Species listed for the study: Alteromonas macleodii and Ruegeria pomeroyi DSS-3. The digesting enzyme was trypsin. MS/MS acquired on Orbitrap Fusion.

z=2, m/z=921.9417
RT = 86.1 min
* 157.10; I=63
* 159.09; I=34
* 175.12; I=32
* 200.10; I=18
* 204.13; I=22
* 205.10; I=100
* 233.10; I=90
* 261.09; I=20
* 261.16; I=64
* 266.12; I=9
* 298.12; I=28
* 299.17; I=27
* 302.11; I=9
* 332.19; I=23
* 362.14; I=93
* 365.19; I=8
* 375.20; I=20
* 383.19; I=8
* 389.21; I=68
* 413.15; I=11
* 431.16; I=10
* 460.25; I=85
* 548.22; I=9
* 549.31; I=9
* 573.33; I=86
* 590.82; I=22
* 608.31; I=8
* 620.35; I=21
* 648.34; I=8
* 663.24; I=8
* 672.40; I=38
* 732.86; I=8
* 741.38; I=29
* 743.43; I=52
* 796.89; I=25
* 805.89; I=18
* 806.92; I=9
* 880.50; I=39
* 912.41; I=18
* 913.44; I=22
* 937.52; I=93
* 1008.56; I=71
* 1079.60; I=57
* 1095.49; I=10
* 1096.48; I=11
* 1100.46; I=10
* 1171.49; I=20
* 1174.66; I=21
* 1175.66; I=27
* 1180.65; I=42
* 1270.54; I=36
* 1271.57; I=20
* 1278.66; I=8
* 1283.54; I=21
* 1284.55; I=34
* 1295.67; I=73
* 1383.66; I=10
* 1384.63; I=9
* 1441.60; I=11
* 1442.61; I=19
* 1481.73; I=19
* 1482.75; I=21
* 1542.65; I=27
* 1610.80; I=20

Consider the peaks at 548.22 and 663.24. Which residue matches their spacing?
Here the gap is 115.02, a match for aspartate (D) with its residue mass of 115.03.

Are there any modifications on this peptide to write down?
Negative.

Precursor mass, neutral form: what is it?
The m/z less the proton mass (1.00728), all multiplied by 2, is 1841.869 Da.

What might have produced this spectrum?
TMEWDTAAGHAVLAGAGGK
ID confidence: very high, 99%

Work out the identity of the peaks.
{"205.10": "a2", "362.14": "b3", "937.52": "y11", "233.10": "b2", "573.33": "y7", "460.25": "y6", "1295.67": "y15", "1008.56": "y12", "389.21": "y5", "261.16": "y3", "1079.60": "y13", "743.43": "y9", "1180.65": "y14", "880.50": "y10", "672.40": "y8", "1270.54": "b12", "159.09": "imm W", "741.38": "y16++", "796.89": "y17-H2O++", "332.19": "y4", "913.44": "p-NH3++", "204.13": "y2", "590.82": "y14++", "1482.75": "y16 isotope", "1171.49": "b11", "1610.80": "y17", "261.09": "internal ME", "1481.73": "y16", "200.10": "internal AAG", "805.89": "y17++", "413.15": "internal EWD-H2O", "1100.46": "b10", "431.16": "internal EWD", "266.12": "internal AGH", "548.22": "b4", "302.11": "internal WD", "648.34": "y15++", "732.86": "y16-NH3++", "1278.66": "y15-NH3", "663.24": "b5", "365.19": "internal GHAV"}

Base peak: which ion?
m/z: 205.10 | Ion: a2 | Description: the first 2 residues (TM), charge 1+, minus CO